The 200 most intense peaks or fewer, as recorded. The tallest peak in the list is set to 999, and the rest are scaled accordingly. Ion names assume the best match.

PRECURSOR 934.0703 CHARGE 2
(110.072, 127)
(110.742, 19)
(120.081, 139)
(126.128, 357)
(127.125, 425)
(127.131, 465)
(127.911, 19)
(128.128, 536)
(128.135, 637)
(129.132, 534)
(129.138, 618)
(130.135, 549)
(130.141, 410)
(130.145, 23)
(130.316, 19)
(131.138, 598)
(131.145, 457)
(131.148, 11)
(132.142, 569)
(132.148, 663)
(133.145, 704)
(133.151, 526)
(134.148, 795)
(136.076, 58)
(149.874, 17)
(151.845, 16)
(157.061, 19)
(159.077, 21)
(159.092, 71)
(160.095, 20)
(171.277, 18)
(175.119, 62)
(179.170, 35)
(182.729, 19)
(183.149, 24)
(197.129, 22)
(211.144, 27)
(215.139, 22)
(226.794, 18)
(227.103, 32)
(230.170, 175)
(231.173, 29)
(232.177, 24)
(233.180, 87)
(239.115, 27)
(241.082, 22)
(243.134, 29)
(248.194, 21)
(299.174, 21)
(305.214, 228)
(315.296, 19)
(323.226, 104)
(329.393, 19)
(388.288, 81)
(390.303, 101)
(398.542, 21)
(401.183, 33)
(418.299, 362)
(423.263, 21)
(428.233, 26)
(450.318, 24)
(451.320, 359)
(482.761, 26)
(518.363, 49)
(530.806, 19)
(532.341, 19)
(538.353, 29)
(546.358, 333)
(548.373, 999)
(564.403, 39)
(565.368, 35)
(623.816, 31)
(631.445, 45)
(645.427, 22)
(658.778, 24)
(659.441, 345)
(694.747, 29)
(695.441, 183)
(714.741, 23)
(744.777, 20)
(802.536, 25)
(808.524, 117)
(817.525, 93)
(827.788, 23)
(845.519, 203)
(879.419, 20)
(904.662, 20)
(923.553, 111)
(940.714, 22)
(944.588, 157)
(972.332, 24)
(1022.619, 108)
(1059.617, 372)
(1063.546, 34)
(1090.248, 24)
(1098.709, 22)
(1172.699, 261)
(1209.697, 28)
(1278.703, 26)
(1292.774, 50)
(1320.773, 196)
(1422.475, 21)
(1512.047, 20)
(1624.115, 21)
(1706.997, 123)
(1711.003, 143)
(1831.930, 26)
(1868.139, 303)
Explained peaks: 451.320 is y1 +K[TMTpro], 548.373 is y2 +P, 695.441 is y3 +F, 808.524 is y4 +L, 923.553 is y5 +D, 1022.619 is y6 +V, 418.299 is b1 +[TMTpro]-L, 546.358 is b2 +Q, 659.441 is b3 +L, 845.519 is b4 +W, 944.588 is b5 +V, 1059.617 is b6 +D, 1172.699 is b7 +L, 390.303 is a1, 518.363 is a2, 631.445 is a3, 817.525 is a4, 401.183 is internal WVD, 120.081 is F immonium, 159.092 is W immonium, 305.214 is cleaved tag, 126.128 is reporter ion, 127.125 is reporter ion, 127.131 is reporter ion, 128.128 is reporter ion, 128.135 is reporter ion, 129.132 is reporter ion, 129.138 is reporter ion, 130.135 is reporter ion, 130.141 is reporter ion, 130.145 is reporter ion, 131.138 is reporter ion, 131.145 is reporter ion, 131.148 is reporter ion, 132.142 is reporter ion, 132.148 is reporter ion, 133.145 is reporter ion, 133.151 is reporter ion, 134.148 is reporter ion, 160.095 is W immonium 13C
Matches:
* [TMTpro]-LQLWVDLFPK[TMTpro] (confidence 0.99)
Chemical formula: C79[13C]14H145N15[15N]4O20
Theoretical neutral mass: 1866.1264 Da
Mass error: -0.2 ppm
Explained intensity: 83%
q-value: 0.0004
Source protein: Dysferlin (DYSF, A0A9F2N8G5)
Measured neutral mass: 1866.126 Da

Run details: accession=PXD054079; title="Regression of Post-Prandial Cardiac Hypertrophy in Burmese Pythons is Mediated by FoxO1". Material from Python bivittatus was analysed. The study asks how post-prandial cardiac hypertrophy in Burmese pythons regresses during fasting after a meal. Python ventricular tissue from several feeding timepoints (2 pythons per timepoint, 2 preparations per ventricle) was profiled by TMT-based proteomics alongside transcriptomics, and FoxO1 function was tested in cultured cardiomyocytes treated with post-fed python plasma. Recorded for this sample: material: heart ventricle tissue; mixed: pooled feeding timepoints (TMT multiplex). Digested with trypsin. Instrument | Q Exactive HF-X. These are deconvoluted peaks, so an ion of higher charge, the precursor included, can appear at its 1+ m/z.